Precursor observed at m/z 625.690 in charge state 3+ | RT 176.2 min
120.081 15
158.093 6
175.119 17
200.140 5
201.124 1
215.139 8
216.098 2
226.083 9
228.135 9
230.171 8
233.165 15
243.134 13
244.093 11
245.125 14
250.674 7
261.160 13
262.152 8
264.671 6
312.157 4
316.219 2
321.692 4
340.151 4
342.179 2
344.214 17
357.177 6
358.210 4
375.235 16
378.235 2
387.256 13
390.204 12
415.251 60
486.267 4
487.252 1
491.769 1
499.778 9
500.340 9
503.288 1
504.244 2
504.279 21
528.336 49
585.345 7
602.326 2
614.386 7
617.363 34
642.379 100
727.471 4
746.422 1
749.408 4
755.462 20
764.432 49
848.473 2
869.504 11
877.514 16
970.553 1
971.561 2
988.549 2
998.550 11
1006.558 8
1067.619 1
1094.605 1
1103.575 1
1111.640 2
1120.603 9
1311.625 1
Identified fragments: 175.119 y1 | 262.152 y2 | 375.235 y3 | 504.279 y4 | 617.363 y5 | 764.432 y6 | 877.514 y7 | 1006.558 y8 | 1120.603 y9 | 344.214 b1 | 415.251 b2 | 528.336 b3 | 642.379 b4 | 755.462 b5 | 869.504 b6 | 998.550 b7 | 1111.640 b8 | 158.093 y1-NH3 | 245.125 y2-NH3 | 358.210 y3-NH3 | 486.267 y4-H2O | 487.252 y4-NH3 | 746.422 y6-H2O | 988.549 y8-H2O | 1103.575 y9-NH3 | 1094.605 b8-NH3 | 316.219 a1 | 387.256 a2 | 500.340 a3 | 614.386 a4 | 727.471 a5 | 970.553 a7 | 200.140 int(IN-CO) | 201.124 int(IS) | 215.139 int(EL-CO) | 216.098 int(NE-CO) | 226.083 int(NE-H2O) | 228.135 int(IN) | 233.165 int(LF-CO) | 243.134 int(EL) | 244.093 int(NE) | 261.160 int(LF) | 342.179 int(NIN) | 357.177 int(INE) | 390.204 int(ELF) | 503.288 int(ELFI) | 504.244 int(NELF) | 120.081 F immonium | 230.171 cleaved tag
ID: [+229.1629]-NAININELFIEISR
Match probability: 99%
Chemical formula: C81[13C]4H140N21[15N]O25
Monoisotopic mass: 1874.0465 Da
Explained intensity: 92%
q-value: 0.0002
Protein match: Ras-related protein Rab-22A (RAB22A, Q9UL26)
Observed mass: 1874.048 Da
Stretches of unproven order: none

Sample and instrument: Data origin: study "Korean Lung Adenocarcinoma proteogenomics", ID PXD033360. Species: Homo sapiens. Experimental condition: material: lung tissue; clinical group: never-smoker lung adenocarcinoma without EGFR or ALK alteration; extract: tryptic peptides, high-pH reversed-phase fraction, global proteome; fraction: 9. Digestion enzyme: trypsin. Instrument: Q Exactive (fragmentation by HCD).